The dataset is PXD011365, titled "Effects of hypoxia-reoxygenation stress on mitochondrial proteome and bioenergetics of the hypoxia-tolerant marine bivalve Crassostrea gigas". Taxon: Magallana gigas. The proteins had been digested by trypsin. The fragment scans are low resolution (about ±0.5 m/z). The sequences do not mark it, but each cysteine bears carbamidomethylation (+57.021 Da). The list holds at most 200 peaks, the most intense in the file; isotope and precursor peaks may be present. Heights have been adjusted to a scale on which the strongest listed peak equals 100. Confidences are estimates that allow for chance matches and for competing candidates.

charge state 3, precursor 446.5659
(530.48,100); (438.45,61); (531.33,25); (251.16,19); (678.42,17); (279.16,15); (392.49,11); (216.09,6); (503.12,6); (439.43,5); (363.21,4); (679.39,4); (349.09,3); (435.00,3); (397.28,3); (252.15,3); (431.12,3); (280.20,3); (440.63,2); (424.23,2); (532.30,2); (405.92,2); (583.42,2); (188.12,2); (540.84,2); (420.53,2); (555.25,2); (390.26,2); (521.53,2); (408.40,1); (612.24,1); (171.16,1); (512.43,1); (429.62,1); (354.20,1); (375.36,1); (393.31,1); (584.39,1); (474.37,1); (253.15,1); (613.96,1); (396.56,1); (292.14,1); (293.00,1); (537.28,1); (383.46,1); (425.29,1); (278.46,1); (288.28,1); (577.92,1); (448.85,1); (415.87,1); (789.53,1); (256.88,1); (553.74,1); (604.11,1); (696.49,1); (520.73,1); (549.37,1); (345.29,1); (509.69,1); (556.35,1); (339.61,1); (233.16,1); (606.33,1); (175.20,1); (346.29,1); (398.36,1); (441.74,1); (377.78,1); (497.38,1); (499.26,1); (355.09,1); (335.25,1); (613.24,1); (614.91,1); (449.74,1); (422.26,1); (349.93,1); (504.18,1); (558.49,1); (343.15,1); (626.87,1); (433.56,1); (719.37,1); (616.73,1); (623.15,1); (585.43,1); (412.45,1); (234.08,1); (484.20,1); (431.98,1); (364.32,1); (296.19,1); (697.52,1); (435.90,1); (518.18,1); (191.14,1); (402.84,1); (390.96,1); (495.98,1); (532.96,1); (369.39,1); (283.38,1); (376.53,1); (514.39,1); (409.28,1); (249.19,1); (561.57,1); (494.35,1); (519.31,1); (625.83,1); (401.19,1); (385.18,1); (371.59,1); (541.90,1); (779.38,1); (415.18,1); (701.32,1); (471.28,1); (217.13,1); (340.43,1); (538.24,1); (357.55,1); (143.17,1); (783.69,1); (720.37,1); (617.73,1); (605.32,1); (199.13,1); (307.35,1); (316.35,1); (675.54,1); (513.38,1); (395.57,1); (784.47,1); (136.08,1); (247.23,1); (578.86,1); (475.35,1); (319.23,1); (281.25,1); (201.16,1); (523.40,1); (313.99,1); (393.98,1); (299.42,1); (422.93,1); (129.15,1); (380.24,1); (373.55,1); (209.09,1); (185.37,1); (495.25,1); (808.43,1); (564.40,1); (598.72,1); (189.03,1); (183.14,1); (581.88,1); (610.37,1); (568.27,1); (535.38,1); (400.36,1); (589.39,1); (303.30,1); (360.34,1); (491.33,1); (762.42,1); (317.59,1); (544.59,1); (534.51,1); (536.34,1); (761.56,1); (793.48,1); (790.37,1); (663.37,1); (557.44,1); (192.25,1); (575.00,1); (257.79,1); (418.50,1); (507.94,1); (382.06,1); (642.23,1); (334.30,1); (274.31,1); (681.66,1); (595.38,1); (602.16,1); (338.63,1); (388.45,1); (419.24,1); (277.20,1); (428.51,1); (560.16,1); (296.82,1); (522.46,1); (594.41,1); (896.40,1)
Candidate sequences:
  DYYLSLAHTVR (confidence 99%)
Chemical formula: C61H92N16O18
Calculated mass: 1336.6776 Da
Error: -1.3 ppm
Explained intensity: 45%
Backbone bonds with an ion: 5 of 10
Measured neutral mass: 1336.676 Da
Residues the ladder does not order: D1-Y2, Y3-L4, A7-H8, T9-R11
Annotated peaks: 188.12: y3(2+), 583.42: y5, 349.09: y6(2+), 392.49: y7(2+), 530.48: y9(2+), 279.16: b2, 678.42: y6-H2O, 424.23: b3-H2O, 251.16: a2, 425.29: b3-H2O 13C, 584.39: y5 13C